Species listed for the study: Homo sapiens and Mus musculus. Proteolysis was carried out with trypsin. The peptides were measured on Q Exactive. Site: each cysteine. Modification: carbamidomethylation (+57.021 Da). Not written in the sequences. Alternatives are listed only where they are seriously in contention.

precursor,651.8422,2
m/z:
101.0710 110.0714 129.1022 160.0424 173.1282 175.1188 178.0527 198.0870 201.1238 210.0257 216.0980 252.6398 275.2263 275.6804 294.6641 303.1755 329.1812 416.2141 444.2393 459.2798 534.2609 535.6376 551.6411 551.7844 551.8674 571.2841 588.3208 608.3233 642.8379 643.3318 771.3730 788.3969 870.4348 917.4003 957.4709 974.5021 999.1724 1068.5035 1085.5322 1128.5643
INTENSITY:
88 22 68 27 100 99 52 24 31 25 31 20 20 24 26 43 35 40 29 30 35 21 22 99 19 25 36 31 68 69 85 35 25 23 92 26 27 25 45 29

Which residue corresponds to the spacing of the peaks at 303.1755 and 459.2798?
Difference 156.1043, in line with arginine (R) (residue mass 156.1011).

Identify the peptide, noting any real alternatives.
SLQSVAEERAGR (0.99)

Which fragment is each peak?
101.0710	Q immonium
173.1282	a2
175.1188	y1
198.0870	int. QS-H2O
201.1238	b2
216.0980	int. QS
303.1755	y3
329.1812	b3
416.2141	b4
444.2393	y8++
459.2798	y4
551.7844	y10++
588.3208	y5
608.3233	y11++
642.8379	parent-H2O++
643.3318	parent-NH3++
771.3730	y7-NH3
788.3969	y7
870.4348	y8-NH3
957.4709	y9-NH3
974.5021	y9
1085.5322	y10-NH3
1128.5643	b11

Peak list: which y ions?
y1, y3, y4, y5, y7, y8, y9, y10 and y11.

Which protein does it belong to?
Large ribosomal subunit protein eL15 (RPL15, P61313, Homo sapiens), residues 97 to 108.

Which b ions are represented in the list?
b2, b3, b4 and b11.